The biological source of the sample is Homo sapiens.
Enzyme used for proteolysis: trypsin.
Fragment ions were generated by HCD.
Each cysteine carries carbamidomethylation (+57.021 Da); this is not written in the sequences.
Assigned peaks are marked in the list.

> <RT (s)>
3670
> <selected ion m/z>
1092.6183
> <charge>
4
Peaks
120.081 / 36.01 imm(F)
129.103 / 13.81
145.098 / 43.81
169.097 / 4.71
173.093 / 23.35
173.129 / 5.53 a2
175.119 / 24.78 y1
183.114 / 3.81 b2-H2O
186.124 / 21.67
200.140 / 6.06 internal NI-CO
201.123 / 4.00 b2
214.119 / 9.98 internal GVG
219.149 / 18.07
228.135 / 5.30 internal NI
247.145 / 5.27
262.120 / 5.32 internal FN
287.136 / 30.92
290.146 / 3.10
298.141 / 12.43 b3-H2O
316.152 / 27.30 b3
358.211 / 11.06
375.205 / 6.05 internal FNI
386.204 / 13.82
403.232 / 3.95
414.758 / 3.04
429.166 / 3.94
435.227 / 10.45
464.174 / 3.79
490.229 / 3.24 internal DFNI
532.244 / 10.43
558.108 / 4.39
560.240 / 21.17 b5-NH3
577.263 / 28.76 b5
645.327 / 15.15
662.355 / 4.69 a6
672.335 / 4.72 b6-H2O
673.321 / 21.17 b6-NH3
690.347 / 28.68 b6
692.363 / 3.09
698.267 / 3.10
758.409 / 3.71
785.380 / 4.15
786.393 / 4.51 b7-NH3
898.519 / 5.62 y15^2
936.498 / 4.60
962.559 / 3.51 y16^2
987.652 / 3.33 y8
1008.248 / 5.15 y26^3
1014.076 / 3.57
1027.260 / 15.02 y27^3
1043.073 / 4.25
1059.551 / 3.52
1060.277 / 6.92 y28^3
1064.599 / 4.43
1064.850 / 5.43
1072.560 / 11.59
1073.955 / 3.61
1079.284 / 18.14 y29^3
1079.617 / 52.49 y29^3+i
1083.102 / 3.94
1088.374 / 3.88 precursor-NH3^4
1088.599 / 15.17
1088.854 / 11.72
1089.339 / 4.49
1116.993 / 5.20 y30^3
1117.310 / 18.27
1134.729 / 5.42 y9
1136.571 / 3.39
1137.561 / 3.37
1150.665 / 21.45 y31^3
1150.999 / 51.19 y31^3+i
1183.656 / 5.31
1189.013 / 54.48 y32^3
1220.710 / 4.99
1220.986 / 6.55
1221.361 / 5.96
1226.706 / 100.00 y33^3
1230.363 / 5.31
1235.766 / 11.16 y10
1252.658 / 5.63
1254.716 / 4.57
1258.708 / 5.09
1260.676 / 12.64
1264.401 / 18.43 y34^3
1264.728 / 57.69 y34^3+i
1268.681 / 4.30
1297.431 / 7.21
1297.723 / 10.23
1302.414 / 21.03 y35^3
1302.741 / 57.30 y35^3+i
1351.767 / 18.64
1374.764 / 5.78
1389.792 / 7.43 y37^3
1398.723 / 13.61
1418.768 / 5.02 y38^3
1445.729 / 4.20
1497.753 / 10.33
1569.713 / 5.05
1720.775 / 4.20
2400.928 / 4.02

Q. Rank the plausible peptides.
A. {"LSDFNIIDTLGVGGFGRVELVQLKSEESKTFAMKILKKR": "99%"}

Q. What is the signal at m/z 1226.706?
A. That peak, m/z 1226.706, is y33^3: the last 33 residues (IDTLGVGGFGRVELVQLKSEESKTFAMKILKKR), charge 3+.

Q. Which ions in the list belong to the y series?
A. y1, y8, y9, y10, y15, y16, y26, y27, y28, y29, y30, y31, y32, y33, y34, y35, y37 and y38.

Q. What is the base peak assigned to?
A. m/z: 1226.706 | Ion: y33^3 | Description: the last 33 residues (IDTLGVGGFGRVELVQLKSEESKTFAMKILKKR), charge 3+